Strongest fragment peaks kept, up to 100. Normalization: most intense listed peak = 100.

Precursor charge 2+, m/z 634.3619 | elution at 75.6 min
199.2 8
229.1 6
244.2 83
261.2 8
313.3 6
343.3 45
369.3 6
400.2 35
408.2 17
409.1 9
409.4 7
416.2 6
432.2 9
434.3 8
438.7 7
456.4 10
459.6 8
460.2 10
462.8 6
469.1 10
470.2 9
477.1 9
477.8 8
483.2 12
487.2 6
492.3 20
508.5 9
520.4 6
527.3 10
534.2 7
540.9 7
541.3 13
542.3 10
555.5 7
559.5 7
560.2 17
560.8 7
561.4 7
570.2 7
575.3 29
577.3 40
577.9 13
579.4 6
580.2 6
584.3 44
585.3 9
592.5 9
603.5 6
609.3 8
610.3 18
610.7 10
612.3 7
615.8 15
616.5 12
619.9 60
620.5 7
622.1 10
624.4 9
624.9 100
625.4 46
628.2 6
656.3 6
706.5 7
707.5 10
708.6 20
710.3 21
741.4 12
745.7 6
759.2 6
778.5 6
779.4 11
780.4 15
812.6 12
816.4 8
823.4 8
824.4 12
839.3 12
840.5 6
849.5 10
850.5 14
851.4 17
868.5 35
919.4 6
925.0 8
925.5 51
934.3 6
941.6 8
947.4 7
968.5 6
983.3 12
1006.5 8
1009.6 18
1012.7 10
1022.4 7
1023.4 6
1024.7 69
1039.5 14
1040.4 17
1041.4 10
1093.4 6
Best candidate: AAIAEAELVGVPK
Match probability: 0.99
Chemical formula: C57H98N14O18; Precursor error: -7.2 ppm; Share of listed intensity explained: 34%; Cleavages seen: 8 of 12; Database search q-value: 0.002; Protein: SecA DEAD-like N-terminal domain-containing protein (AB1Y20_003044, A0AB34J9Q0); Position in protein: 251-263; Species: Prymnesium parvum; Precursor neutral mass: 1266.709 Da
Peaks accounted for:
y2	244.2
y3	343.3
y4	400.2
b5	456.4
b6	527.3
precursor-H2O++	624.9
b7	656.3
y7	741.4
y8	812.6
b9-H2O	850.5
b9	868.5
b10	925.5
y9	941.6
b11-H2O	1006.5
y10	1012.7
b11	1024.7

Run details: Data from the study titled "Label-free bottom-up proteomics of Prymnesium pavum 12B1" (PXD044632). The sample was obtained from Prymnesium parvum. Sample details: strain: 12B1; material: lyophilized cell pellet; extract: tryptic peptides (urea/SDS lysate). enzyme=trypsin. Spectra from Orbitrap Fusion, fragmentation method CID. The fragment scans are low resolution (about ±0.5 m/z).